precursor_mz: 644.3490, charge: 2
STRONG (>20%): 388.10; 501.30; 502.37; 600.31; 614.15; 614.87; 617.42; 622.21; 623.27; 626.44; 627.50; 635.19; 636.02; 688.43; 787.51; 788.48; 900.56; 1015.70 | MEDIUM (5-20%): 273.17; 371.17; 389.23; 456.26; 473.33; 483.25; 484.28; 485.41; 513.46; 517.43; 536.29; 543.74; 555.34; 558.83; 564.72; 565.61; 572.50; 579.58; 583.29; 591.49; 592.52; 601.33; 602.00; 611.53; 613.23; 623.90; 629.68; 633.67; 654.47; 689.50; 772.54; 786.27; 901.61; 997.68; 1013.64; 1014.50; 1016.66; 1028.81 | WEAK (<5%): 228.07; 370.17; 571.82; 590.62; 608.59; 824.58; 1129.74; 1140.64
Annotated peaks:
502.37	y4
617.42	y5
688.43	y6
787.51	y7
900.56	y8
1015.70	y9
1129.74	y10
565.61	y10 2+
273.17	b2
388.10	b3
501.30	b4
600.31	b5
786.27	b7
1013.64	b9
997.68	y9-H2O
370.17	b3-H2O
371.17	b3-NH3
483.25	b4-H2O
484.28	b4-NH3
583.29	b5-NH3
473.33	a4
635.19	parent-H2O 2+
389.23	b3 isotope
689.50	y6 isotope
788.48	y7 isotope
901.61	y8 isotope
1014.50	b9 isotope
1016.66	y9 isotope
ID: [Carbamidomethyl]-TNDLVADQVKK
Confidence: 0.70

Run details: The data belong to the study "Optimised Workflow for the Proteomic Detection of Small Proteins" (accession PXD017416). The sample derives from Bacillus subtilis subsp. subtilis str. 168. Recorded for this sample: strain: 168 trp+; material: cells; extract: Lys-C digest; method: LTQ Orbitrap Elite, CID. Ion dissociation was performed by CID. Low-resolution MS/MS; allow 0.5 m/z on fragment masses.